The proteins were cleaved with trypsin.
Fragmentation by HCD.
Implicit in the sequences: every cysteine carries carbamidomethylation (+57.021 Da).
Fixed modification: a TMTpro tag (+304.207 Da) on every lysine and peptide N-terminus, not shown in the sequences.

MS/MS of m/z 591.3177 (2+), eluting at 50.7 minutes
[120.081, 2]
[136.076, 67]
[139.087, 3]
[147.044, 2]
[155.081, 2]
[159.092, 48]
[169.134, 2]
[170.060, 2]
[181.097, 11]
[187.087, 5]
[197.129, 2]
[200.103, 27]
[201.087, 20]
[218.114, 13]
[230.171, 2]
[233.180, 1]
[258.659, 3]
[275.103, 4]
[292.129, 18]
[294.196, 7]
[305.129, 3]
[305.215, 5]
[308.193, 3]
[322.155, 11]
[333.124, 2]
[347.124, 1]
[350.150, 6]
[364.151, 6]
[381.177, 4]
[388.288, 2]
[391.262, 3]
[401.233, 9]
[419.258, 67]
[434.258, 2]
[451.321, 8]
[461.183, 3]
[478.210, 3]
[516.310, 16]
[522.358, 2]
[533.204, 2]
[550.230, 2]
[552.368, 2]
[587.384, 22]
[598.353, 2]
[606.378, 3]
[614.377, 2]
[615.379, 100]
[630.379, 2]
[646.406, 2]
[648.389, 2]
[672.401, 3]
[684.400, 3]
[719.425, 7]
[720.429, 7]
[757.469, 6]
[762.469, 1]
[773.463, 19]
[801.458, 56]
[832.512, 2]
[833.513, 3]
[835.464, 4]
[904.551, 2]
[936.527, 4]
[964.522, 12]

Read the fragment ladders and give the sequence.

Neutral precursor mass: 1180.621 Da, from m/z 591.3177 at charge 2+.

b ladder (N-terminus first), start = proton (1.007):
b1 419.258: +418.251 = N with the terminal +304.21
b2 516.310: +97.052 = P
b3 615.379: +99.069 = V
b4 801.458: +186.079 = W
b5 964.522: +163.064 = Y
Last b ion to whole peptide (MH+, less water): 199.10 = perhaps A + Q (order unknown)

Result: NPVWY{199.10}, incomplete where a mass is shown.

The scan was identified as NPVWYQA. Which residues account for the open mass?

Gap 199.10 -> QA (199.096)
Peptide mass: 1180.620 Da (calculated).

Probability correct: 0.95
Assigned peaks: {"b3": 615.379, "b1": 419.258, "imm(Y)": 136.076, "b4": 801.458, "imm(W)": 159.092, "y2-H2O": 200.103, "a3": 587.384, "y2-NH3": 201.087, "a4": 773.463, "internal YQ": 292.129, "b2": 516.310, "y2": 218.114, "b5": 964.522, "internal WY-CO": 322.155, "internal WY": 350.150, "y3-NH3": 364.151, "whole tag": 305.215, "a5": 936.527, "y3": 381.177, "a1": 391.262, "internal WYQ": 478.210, "internal PV-CO": 169.134, "b3-NH3": 598.353, "internal PV": 197.129, "y4-NH3": 550.230}